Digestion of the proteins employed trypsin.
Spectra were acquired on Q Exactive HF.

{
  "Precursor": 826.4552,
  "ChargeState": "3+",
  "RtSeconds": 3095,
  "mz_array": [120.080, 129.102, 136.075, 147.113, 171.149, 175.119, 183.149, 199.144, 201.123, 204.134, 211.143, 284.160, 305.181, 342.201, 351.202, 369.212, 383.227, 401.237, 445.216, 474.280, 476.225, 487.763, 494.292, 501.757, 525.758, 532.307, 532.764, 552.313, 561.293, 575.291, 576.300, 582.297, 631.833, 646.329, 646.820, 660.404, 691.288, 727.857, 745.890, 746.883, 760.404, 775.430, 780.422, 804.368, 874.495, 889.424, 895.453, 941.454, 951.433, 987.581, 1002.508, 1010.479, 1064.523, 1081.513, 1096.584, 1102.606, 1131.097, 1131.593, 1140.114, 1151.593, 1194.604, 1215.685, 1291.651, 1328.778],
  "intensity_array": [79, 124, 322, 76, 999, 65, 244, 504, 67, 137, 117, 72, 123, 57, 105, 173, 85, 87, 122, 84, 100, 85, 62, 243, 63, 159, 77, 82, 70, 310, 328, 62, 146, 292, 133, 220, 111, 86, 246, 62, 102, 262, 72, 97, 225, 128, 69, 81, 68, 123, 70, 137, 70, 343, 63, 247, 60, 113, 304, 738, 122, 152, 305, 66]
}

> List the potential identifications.
VVSGGTHNHLFLLDLVDKNLTGK - very high, 99%

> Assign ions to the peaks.
F immonium 120.080, y1-H2O 129.102, y1 147.113, a2 171.149, b2 199.144, y4-NH3 2+ 201.123, y2 204.134, y3 305.181, internal LLD 342.201, y4-NH3 401.237, b9 2+ 445.216, y9 2+ 494.292, b10 2+ 501.757, y5 532.307, b11 2+ 575.291, b12 2+ 631.833, y6 660.404, b14 2+ 745.890, y21 3+ 760.404, y7 775.430, y8 874.495, b9 889.424, y9 987.581, b10 1002.508, y20 2+ 1096.584, y10 1102.606, y21-H2O 2+ 1131.097, y21-NH3 2+ 1131.593, y21 2+ 1140.114, y11 1215.685, y12 1328.778